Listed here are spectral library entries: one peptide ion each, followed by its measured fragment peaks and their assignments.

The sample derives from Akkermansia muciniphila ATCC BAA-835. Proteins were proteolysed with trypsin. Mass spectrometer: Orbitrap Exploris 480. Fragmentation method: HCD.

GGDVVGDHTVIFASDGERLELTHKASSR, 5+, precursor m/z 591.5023
110.0713 17 imm. H
115.0502 13 b2
120.0807 11 imm. F
129.1022 29
136.0756 17
173.1286 5
175.1189 6 y1
187.1078 12
214.1550 8
230.0773 33 b3
301.1511 23 a4
316.6868 10
329.1456 16 b4
343.1914 8 y6^2+
420.2205 17 y4
495.2704 21 y13^3+
510.2296 7
535.2623 8
548.3146 16 y5
562.6243 8 y15^3+
582.7988 5
585.3217 13
586.3067 22 y16^3+
589.3119 11
589.5619 12
611.8282 6
612.3311 6
618.3311 6
623.3181 6
627.8208 17
628.0714 18
632.3229 40
632.5732 44
635.3254 26 y17^3+
646.3510 7
652.5889 17
652.8381 19
657.0927 86
657.3402 100
668.8521 6
669.3473 11
673.0203 18 y18^3+
681.8627 13
682.1082 20
682.3516 12
706.0364 7 y19^3+
710.6162 10
710.8648 15
718.3851 6
718.8842 9
736.3799 5
739.7271 7 y20^3+
748.3950 5
756.9088 12
765.9122 17
800.4174 6
838.4328 6
843.4304 15 y15^2+
863.4329 9
878.9539 14 y16^2+
941.4214 21
952.4852 14 y17^2+
1009.0243 6 y18^2+
1143.5719 6
P(correct): 99%